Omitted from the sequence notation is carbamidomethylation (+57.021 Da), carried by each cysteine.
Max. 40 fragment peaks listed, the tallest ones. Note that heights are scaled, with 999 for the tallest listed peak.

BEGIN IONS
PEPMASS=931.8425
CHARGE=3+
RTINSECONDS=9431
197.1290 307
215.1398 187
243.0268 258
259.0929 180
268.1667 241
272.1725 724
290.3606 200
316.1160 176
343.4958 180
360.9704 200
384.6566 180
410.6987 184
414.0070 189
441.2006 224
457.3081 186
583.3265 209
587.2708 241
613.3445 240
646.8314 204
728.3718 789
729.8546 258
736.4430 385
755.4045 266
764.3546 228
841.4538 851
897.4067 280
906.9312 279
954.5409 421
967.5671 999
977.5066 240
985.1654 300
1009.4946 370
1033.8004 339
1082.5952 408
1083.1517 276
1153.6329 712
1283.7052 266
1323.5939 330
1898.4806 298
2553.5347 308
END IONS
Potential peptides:
  EELRNILVGTTGPIM[+15.9949]AQLLDNNLPR | highly likely
Mods: oxidation on M15 | Theoretical neutral mass: 2792.4855 Da | Mass error: +7.2 ppm | Share of listed intensity explained: 47% | Cleavages seen: 11 of 24 | Source protein: Ubiquitin-associated protein 1 (UBAP1, Q9NZ09) | Organism: Homo sapiens | Precursor neutral mass: 2792.506 Da
Fragment annotation:
mz,ion
259.0929,b2+
268.1667,int GPI
272.1725,y2+
613.3445,y5+
728.3718,y6+
755.4045,b6+
841.4538,y7+
954.5409,y8+
967.5671,b8+
1082.5952,y9+
1153.6329,y10+
1283.7052,b12+

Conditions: Organism of origin: Homo sapiens. Experimental condition: strain: A549; material: cells; treatment: TNF-alpha; extract: TiO2 phosphopeptide enrichment. The proteins were cleaved with trypsin. Fragmentation: HCD.